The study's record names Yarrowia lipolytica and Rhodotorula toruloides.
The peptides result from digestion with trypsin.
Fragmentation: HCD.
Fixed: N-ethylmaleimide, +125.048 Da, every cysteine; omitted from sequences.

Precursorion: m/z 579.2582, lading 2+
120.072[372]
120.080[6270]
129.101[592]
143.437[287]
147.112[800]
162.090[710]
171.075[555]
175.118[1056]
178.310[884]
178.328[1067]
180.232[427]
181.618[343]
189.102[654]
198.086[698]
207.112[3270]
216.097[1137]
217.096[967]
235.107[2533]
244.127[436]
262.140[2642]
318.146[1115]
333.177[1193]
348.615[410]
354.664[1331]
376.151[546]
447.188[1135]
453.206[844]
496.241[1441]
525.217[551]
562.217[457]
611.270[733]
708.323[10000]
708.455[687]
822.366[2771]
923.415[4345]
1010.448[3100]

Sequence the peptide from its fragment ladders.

The precursor is at m/z 579.2582, its charge is 2+, and its neutral mass is 1156.502 Da.

y series (read from the C-terminus; start 19.018, water plus a proton):
y1 147.112: +128.094 = K
y2 262.140: +115.028 = D
y3 333.177: +71.037 = A
y4 496.241: +163.064 = Y
y5 611.270: +115.029 = D
y6 708.323: +97.053 = P
y7 822.366: +114.043 = N
y8 923.415: +101.049 = T
y9 1010.448: +87.033 = S
Spacing between the final y ion and MH+: 147.06 = F

Matched to FSTNPDYADK, 1156.504 Da calc.

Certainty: 99%
Peak labels: immonium F 120.08 | y1-H2O+ 129.10 | y1+ 147.11 | internal-TN-H2O 198.09 | a2+ 207.11 | internal-TN 216.10 | b2-H2O+ 217.10 | b2+ 235.11 | y2-H2O+ 244.13 | y2+ 262.14 | b3-H2O+ 318.15 | y3+ 333.18 | y6++ 354.66 | internal-PDY 376.15 | internal-PDYA 447.19 | y8-H2O++ 453.21 | y4+ 496.24 | internal-PDYAD 562.22 | y5+ 611.27 | y6+ 708.32 | y7+ 822.37 | y8+ 923.42 | y9+ 1010.45